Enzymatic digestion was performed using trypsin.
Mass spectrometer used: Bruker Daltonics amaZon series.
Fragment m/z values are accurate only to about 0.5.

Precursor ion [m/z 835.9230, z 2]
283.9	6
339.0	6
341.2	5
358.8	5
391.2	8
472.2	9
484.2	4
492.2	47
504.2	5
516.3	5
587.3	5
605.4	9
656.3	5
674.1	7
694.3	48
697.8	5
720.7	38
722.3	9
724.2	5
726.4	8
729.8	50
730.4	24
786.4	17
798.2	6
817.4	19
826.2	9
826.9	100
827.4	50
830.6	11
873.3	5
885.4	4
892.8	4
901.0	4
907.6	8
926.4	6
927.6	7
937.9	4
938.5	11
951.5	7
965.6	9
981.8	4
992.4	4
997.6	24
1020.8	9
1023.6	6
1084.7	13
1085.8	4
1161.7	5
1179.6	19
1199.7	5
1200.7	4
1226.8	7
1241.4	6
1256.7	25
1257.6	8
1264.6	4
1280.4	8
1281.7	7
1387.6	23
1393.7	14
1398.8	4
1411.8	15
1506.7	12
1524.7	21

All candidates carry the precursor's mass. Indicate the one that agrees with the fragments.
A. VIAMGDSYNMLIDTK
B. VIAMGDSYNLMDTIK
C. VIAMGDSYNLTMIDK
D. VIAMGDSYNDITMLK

D
Match counts for b and y ions: 15 for A, 16 for B, 15 for C and 21 for D.

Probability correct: 99%
Annotation:
y3: 391.2
y4: 492.2
y5: 605.4
y6: 720.7
y8: 997.6
y9: 1084.7
y10: 1199.7
y11: 1256.7
y12: 1387.6
y12++: 694.3
y13++: 729.8
y14++: 786.4
b5: 472.2
b6: 587.3
b9: 951.5
b11: 1179.6
b12: 1280.4
b13: 1411.8
b14: 1524.7
y7-NH3: 817.4
b7-H2O: 656.3
b11-H2O: 1161.7
b13-H2O: 1393.7
b14-H2O: 1506.7
p-H2O++: 826.9
y9 13C: 1085.8
y10 13C: 1200.7
y11 13C: 1257.6